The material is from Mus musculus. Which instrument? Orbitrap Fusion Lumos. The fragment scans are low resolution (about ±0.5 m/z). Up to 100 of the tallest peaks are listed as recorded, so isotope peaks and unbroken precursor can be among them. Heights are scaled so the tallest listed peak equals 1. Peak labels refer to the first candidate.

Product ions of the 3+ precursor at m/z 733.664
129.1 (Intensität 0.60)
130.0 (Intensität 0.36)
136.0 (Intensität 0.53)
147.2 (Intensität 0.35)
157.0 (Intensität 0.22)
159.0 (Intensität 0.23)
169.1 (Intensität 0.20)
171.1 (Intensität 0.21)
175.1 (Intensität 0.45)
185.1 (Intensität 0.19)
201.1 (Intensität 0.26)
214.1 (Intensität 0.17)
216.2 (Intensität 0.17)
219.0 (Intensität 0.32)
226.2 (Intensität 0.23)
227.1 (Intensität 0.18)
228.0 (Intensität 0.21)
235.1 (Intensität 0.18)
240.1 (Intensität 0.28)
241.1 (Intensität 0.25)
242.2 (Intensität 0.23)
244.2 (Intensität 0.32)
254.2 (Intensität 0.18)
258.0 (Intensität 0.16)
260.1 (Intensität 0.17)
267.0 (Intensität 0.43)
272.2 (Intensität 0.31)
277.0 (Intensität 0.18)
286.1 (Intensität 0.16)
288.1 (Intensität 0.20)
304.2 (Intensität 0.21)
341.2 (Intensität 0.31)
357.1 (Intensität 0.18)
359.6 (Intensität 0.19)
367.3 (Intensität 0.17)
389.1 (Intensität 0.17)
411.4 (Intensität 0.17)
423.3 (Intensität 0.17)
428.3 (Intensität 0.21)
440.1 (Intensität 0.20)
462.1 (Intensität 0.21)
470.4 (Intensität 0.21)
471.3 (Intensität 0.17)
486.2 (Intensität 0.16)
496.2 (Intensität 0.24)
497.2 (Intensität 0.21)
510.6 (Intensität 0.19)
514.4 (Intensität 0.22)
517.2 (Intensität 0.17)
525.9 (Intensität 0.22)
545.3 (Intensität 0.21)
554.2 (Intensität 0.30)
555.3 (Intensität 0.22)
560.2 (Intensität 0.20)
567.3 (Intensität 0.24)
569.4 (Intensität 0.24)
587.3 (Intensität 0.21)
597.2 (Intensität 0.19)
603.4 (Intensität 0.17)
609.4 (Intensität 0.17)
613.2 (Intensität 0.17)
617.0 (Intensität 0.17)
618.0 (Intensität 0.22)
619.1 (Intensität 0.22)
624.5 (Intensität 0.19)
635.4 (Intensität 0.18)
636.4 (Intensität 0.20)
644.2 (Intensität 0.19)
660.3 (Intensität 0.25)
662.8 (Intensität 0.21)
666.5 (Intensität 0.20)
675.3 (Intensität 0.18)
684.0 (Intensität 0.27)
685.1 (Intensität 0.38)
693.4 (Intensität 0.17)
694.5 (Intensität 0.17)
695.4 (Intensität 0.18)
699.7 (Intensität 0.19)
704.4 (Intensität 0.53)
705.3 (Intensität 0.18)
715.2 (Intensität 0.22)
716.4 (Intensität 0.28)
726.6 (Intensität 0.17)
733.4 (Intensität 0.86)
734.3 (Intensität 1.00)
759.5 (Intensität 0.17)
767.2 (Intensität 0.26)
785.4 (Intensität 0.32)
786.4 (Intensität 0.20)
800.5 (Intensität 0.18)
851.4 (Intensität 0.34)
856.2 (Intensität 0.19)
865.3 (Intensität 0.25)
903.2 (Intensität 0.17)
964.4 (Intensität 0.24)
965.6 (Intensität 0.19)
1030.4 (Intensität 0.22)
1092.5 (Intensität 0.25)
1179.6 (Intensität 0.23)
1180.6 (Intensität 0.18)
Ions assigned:
y1+: 175.1
y2+: 304.2
y6+: 704.4
y7+: 851.4
y9+: 1092.5
y10+: 1179.6
y12++: 715.2
b2+: 272.2
b2-H2O+: 254.2
b7-H3PO4+: 785.4
b10-H3PO4++: 569.4
b10-H2O++: 609.4
a1+: 129.1
a2+: 244.2
b5-H3PO4++ or y2-H2O+: 286.1
b9++ or y14+++: 554.2
y8+ or y16++: 964.4
y6+ iso1: 705.3
b7-H3PO4+ iso1: 786.4
y10+ iso1: 1180.6
Rank 1: RDS[Phospho]TETLHSQIFPSSEER
Chance of being right: 70%
Competing matches: RDST[Phospho]ETLHSQIFPSSEER 20%
These differ only in where the modification sits.
Protein match: Protein TALPID3 (Talpid3, E9PV87); Residues: 413-430; Taxon: Mus musculus